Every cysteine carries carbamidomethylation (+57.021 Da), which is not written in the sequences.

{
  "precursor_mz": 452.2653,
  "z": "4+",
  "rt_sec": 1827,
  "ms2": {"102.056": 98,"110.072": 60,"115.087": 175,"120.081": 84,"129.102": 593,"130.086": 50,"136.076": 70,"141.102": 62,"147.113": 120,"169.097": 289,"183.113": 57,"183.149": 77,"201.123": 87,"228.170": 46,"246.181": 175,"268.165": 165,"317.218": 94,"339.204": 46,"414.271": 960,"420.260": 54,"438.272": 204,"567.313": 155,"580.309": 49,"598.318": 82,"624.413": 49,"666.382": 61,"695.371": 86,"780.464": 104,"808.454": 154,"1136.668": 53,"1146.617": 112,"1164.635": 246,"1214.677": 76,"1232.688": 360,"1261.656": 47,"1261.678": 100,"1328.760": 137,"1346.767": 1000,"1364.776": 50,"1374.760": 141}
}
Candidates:
* EVKVEPEKKDPLPAVK	0.90
PTMs: none
Molecular formula: C82H140N20O25
Theoretical neutral mass: 1805.0299 Da
Precursor error: +1.2 ppm
Cleavages seen: 5 of 15
Taxon: Mus musculus
Neutral mass: 1805.032 Da
Identified fragments: a1+ = 102.056 | y1-H2O+ = 129.102 | y1-NH3+ = 130.086 | y1+ = 147.113 | a2+ = 201.123 | y2-H2O+ = 228.170 | y2+ = 246.181 | internal PAV = 268.165 | y3+ = 317.218 | b3-H2O+ = 339.204 | y4+ = 414.271 | b4-H2O+ = 438.272 | b5-H2O+ = 567.313 | internal PEKKD = 598.318 | y6+ = 624.413 | internal PEKKDP = 695.371 | y14-H2O++ = 780.464 | b10-H2O+ = 1164.635 | b11-H2O+ = 1261.678 | b12-H2O+ = 1374.760

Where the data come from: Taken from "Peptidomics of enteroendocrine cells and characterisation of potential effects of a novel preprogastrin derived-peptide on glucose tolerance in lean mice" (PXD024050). Sample: Mus musculus. Prep note: protease digestion skipped. Spectrometer: Q Exactive.